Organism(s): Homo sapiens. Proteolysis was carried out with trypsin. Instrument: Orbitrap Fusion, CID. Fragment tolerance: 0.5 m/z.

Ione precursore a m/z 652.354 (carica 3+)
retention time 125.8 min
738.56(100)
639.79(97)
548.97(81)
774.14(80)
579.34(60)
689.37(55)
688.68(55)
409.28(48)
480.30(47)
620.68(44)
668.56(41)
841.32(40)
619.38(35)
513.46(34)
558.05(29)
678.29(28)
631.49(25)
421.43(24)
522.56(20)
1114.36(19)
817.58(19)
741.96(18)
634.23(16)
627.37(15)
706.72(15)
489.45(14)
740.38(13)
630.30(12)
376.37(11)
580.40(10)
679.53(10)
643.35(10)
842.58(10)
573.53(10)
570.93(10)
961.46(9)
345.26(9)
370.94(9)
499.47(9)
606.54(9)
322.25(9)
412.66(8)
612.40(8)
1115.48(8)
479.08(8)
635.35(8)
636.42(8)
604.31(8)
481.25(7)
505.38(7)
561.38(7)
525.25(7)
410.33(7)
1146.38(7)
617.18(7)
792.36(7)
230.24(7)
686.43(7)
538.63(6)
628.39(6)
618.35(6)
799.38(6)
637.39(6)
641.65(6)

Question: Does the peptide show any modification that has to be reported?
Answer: Yes, it bears a TMT 6/10/11-plex tag on the N-terminus and oxidation on M15.

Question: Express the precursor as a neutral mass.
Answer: The value is 1954.040 Da, the product of (m/z − 1.00728) and 3.

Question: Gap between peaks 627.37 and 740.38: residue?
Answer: The spacing comes out at 113.01. That corresponds to leucine or isoleucine (L/I), residue mass 113.08.

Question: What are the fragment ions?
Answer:
322.25	y2
409.28	y3
480.30	y4
579.34	y5
678.29	y6
841.32	y7
1114.36	y10
499.47	b3
627.37	b4
740.38	b5
522.56	b8^2
639.79	b10^2
689.37	b11^2
738.56	b12^2
774.14	b13^2
817.58	b14^2
513.46	b8-H2O^2
630.30	b10-H2O^2
421.43	y7^2 or b6^2
548.97	b9-H2O^2 or y10-H2O^2
558.05	b9^2 or y10^2
410.33	y3 iso1
580.40	y5 iso1
628.39	b4 iso1
1115.48	y10 iso1

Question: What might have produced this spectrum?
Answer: [+229.1629]-IGVQLTDSAYVVASM[+15.9949]R
Confidence: firm

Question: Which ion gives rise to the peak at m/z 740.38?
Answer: That's b5 at m/z 740.38, in other words the first 5 residues (IGVQL), charge 1+.

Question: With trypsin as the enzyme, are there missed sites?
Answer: Zero missed sites.